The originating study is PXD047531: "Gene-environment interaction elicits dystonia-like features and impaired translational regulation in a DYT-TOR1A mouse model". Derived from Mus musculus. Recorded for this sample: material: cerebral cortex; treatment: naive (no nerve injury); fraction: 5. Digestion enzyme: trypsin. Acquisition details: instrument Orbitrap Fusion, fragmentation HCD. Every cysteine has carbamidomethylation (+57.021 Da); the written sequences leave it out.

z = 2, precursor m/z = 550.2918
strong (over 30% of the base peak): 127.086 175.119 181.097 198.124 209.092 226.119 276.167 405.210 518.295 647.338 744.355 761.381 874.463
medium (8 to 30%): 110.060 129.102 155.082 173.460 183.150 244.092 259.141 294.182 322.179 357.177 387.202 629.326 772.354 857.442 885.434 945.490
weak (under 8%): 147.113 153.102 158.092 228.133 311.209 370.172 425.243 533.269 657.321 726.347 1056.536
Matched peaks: 175.119 is y1 +R, 276.167 is y2 +T, 405.210 is y3 +E, 518.295 is y4 +I, 647.338 is y5 +E, 761.381 is y6 +N, 874.463 is y7 +L, 155.082 is b1 +[Delta:H(2)C(2)]-Q, 226.119 is b2 +A, 158.092 is y1-NH3, 259.141 is y2-NH3, 387.202 is y3-H2O, 629.326 is y5-H2O, 744.355 is y6-NH3, 857.442 is y7-NH3, 209.092 is b2-NH3, 322.179 is b3-NH3, 127.086 is a1, 198.124 is a2, 311.209 is a3, 228.133 is internal LN, 244.092 is internal NE, 357.177 is internal LNE
Match: [Delta:H(2)C(2)]-QALNEIETR, highly likely, 90%
Mods: an acetaldehyde adduct on the N-terminus; Matched intensity: 79%; Cleavages seen: 8 of 8; Neutral mass: 1098.569 Da; Stretches of unproven order: none